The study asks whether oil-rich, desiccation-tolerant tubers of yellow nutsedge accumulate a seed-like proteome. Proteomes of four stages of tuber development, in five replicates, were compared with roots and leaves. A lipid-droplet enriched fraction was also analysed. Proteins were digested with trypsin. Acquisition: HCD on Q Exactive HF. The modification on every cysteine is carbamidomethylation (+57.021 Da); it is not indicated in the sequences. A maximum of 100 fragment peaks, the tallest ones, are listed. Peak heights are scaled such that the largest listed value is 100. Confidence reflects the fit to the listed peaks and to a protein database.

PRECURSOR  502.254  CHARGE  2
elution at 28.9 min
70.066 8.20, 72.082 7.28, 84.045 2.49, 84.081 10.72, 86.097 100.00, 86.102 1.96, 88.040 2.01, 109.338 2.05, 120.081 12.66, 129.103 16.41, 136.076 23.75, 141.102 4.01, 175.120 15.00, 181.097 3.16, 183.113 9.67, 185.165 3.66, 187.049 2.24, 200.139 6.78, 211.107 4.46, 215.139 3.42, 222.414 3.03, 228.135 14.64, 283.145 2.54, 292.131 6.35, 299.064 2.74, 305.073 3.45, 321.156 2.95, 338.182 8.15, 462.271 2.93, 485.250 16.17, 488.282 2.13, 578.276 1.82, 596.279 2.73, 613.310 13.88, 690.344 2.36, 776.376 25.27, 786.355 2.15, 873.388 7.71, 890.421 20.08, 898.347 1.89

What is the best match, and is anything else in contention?
INYQFYR, 0.99

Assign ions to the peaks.
imm L/I 86.097 | y5 776.376 | imm Y 136.076 | y6 890.421 | y3 485.250 | y1 175.120 | b2 228.135 | y4 613.310 | imm F 120.081 | y2 338.182 | y6-NH3 873.388 | a2 200.139 | YQ internal 292.131 | b2-NH3 211.107 | y2-NH3 321.156 | y4-NH3 596.279 | imm Q-NH3 84.045

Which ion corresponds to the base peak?
Peak at m/z 86.097, assigned imm L/I: the immonium ion of leucine or isoleucine.

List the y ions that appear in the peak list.
y1, y2, y3, y4, y5 and y6.

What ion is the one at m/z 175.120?
m/z 175.120 is assigned as y1, that is, the last residue (R), charge 1+.

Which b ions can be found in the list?
b2.